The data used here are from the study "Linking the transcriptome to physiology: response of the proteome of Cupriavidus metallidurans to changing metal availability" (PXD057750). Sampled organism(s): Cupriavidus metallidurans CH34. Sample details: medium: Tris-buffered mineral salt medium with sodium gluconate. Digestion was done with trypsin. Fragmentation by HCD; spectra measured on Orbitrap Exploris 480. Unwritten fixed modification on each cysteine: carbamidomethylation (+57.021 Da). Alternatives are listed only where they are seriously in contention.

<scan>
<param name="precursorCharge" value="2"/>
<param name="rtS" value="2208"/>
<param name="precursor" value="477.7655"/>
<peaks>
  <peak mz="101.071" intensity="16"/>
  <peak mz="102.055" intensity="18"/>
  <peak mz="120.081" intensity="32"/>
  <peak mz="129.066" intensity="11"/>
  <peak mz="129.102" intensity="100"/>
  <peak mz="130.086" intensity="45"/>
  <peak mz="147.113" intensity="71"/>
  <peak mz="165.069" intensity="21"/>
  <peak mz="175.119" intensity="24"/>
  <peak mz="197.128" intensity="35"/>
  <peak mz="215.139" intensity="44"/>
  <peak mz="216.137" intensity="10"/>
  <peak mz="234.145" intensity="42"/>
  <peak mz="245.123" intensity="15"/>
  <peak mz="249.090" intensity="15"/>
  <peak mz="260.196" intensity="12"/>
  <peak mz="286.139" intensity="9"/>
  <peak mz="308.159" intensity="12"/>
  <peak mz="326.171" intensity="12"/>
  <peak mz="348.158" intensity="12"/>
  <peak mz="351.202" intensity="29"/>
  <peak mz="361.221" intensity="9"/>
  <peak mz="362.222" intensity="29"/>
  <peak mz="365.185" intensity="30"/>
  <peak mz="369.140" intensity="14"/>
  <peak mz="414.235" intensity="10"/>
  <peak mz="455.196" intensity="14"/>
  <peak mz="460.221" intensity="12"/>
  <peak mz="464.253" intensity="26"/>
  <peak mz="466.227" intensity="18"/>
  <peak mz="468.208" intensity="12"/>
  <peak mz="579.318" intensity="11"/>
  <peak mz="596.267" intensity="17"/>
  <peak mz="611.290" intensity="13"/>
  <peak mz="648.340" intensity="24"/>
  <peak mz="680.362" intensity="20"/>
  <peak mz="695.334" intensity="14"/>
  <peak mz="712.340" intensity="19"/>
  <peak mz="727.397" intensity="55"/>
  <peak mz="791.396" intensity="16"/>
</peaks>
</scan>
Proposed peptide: AGVEAGE(-h2o)VIK (confidence 0.50) / AGVE(-h2o)AGEVIK (confidence 0.40) / another sequence or form (confidence 0.10)
Protein match: Large ribosomal subunit protein uL3 (rplC, Q1LI37); Location: 72-81; Organism: Cupriavidus metallidurans; Precursor neutral mass: 953.516 Da
Peak annotations for the leading candidate: 101.071: a2+, 102.055: imm. E, 129.066: b2+, 129.102: y1-H2O+, 130.086: y1-NH3+, 147.113: y1+, 260.196: y2+, 286.139: int. GVE, 369.140: int. EAGE(-h2o), 596.267: b7+, 695.334: b8+, 727.397: y7+